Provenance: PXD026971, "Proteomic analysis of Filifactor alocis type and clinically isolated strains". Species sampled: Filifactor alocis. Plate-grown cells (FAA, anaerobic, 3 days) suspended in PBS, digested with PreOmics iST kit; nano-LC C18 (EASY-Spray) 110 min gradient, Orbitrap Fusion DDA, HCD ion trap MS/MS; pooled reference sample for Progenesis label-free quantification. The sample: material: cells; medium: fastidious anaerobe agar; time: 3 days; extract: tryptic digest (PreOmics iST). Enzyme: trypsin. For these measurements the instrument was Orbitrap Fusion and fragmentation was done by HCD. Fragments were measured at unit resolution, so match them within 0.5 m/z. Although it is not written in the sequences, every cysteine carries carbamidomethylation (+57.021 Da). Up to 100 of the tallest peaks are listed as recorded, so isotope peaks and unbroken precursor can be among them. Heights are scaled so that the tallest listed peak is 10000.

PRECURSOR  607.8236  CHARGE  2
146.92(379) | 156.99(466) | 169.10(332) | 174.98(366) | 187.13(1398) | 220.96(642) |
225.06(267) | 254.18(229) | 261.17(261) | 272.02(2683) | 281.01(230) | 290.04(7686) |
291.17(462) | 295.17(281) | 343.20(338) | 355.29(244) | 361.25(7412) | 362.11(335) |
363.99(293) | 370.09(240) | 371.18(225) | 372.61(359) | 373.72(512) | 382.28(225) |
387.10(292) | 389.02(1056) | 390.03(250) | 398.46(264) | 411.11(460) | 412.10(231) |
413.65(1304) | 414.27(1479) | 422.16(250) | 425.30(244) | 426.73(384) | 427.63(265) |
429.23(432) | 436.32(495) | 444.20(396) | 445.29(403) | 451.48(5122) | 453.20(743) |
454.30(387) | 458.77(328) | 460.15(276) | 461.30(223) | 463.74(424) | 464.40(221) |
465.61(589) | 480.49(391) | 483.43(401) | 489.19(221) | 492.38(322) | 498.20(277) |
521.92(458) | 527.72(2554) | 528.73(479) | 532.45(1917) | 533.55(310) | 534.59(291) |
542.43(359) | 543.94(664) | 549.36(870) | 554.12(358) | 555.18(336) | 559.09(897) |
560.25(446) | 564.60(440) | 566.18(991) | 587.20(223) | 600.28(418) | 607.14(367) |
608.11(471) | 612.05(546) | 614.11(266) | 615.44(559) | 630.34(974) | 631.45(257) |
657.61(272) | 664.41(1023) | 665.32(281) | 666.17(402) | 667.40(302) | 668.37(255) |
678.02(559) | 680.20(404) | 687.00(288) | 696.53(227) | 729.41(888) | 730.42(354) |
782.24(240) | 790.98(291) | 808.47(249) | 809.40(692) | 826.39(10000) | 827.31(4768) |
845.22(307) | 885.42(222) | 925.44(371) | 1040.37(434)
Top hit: SSDVPVANAINK
Conf.: confident, 99%
PTMs: none
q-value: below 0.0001
Taxon: Filifactor alocis
Precursor neutral mass: 1213.633 Da
Fragment matches: y2 +NK 261.17 | y4 +AI 445.29 | y5 +N 559.09 | y6 +A 630.34 | y7 +V 729.41 | y8 +P 826.39 | y8²⁺ 413.65 | y9 +V 925.44 | b2 +SS 174.98 | b3 +D 290.04 | b4 +V 389.02 | y8-NH3 809.40 | b2-H2O 156.99 | b3-H2O 272.02 | b4+i 390.03 | y5+i 560.25 | y6+i 631.45 | y7+i 730.42 | y8+i 827.31